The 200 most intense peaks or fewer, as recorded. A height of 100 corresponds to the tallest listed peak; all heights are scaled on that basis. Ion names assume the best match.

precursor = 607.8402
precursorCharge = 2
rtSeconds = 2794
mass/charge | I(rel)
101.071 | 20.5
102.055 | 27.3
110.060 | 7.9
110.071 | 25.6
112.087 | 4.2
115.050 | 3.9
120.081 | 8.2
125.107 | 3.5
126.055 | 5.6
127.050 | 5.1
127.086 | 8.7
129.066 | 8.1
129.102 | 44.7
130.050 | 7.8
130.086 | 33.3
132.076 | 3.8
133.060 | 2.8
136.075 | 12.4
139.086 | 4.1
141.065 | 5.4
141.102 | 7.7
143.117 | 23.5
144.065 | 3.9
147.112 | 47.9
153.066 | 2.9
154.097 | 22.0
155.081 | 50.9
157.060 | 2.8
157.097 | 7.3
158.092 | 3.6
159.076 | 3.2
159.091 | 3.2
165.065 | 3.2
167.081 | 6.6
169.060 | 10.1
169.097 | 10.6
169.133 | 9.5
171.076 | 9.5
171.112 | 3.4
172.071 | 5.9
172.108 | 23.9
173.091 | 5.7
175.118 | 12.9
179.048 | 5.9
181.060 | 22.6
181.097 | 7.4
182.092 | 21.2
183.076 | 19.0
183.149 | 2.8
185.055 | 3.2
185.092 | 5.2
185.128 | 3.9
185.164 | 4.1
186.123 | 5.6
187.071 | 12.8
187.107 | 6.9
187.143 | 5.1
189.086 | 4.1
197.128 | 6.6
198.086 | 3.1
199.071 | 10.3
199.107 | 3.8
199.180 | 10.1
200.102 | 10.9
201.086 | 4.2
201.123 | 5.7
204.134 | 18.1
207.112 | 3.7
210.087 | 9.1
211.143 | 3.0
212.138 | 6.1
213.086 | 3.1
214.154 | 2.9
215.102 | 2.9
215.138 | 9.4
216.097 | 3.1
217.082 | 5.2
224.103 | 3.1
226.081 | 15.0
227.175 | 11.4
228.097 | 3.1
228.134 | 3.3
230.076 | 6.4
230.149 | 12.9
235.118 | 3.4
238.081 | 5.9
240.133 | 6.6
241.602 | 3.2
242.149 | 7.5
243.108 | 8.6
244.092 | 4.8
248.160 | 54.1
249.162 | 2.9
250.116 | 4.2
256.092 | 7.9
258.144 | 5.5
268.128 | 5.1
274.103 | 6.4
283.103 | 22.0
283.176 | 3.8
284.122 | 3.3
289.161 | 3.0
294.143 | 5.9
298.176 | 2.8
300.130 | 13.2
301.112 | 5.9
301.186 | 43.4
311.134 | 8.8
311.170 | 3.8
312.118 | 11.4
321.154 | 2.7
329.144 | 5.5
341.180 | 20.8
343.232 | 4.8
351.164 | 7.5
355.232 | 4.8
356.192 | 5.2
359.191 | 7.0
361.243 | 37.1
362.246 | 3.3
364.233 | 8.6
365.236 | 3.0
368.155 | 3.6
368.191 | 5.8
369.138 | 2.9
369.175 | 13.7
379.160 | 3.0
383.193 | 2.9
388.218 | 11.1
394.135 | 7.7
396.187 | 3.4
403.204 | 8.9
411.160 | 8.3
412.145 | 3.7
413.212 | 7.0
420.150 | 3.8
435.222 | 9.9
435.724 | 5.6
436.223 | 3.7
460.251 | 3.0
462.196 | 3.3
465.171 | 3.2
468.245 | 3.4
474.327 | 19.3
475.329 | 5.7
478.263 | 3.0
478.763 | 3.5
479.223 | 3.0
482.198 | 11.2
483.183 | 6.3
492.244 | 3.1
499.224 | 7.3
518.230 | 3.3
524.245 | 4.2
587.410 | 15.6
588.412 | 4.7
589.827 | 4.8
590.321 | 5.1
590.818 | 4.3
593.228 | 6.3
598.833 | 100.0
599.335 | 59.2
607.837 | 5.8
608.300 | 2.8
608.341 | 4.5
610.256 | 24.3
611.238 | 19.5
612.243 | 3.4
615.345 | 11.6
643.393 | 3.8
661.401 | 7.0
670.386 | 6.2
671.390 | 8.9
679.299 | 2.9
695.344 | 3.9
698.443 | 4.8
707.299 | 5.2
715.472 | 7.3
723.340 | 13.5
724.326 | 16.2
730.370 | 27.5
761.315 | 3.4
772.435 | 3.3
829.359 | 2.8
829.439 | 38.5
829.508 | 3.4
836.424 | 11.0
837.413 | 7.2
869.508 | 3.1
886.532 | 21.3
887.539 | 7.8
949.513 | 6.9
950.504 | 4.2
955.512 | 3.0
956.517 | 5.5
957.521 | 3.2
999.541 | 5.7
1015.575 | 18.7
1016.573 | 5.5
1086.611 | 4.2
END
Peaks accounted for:
mz,ion
147.112,y(1) +K
248.160,y(2) +T
361.243,y(3) +L
474.327,y(4) +L
587.410,y(5) +L
715.472,y(6) +Q
829.508,y(7) +N
886.532,y(8) +G
1015.575,y(9) +E
1086.611,y(10) +A
200.102,b(2) +QA
329.144,b(3) +E
129.102,y(1)-18
130.086,y(1)-17
230.149,y(2)-18
343.232,y(3)-18
698.443,y(6)-17
869.508,y(8)-17
182.092,b(2)-18
183.076,b(2)-17
311.134,b(3)-18
312.118,b(3)-17
368.155,b(4)-18
369.138,b(4)-17
482.198,b(5)-18
483.183,b(5)-17
610.256,b(6)-18
611.238,b(6)-17
723.340,b(7)-18
724.326,b(7)-17
836.424,b(8)-18
837.413,b(8)-17
949.513,b(9)-18
101.071,a(1)
172.108,a(2)
598.833,prec-18^2+
607.837,prec^2+
159.076,internal EG-28
169.060,internal EG-18
172.071,internal GN
173.091,internal AE-28
187.071,internal EG
187.143,internal LT-28
197.128,internal LT-18
199.180,internal LL-28
201.086,internal AE
214.154,internal QL-28
215.138,internal LT
227.175,internal LL
242.149,internal QL
243.108,internal NQ
283.103,internal EGN-18
300.130,internal GNQ
301.112,internal EGN
355.232,internal QLL
356.192,internal NQL
413.212,internal GNQL
102.055,E immonium
249.162,y(2) M+1
362.246,y(3) M+1
475.329,y(4) M+1
588.412,y(5) M+1
599.335,prec-18^2+ M+1
608.341,prec^2+ M+1
612.243,b(6)-17 M+1
887.539,y(8) M+1
1016.573,y(9) M+1
First choice: QAEGNQLLLTK
Reliability: very high
Modified residues: none | Theoretical neutral mass: 1213.6667 Da | Share of listed intensity explained: 50% | Backbone bonds with an ion: 10 of 10 | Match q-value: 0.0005 | Source protein: BMA-ERL-1 (Bma-erl-1, A0A0J9Y9B3) | Residues: 267-277 | Taxon: Brugia malayi | Order taken from the database: none

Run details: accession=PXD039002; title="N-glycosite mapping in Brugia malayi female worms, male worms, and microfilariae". The biological material was derived from Brugia malayi. Sample details: material: microfilariae; time: microfilariae; treatment: PNGase F deglycosylation in 18O water; extract: total tryptic peptides (no enrichment). Digested with trypsin. How were the spectra acquired? On Q Exactive, using HCD.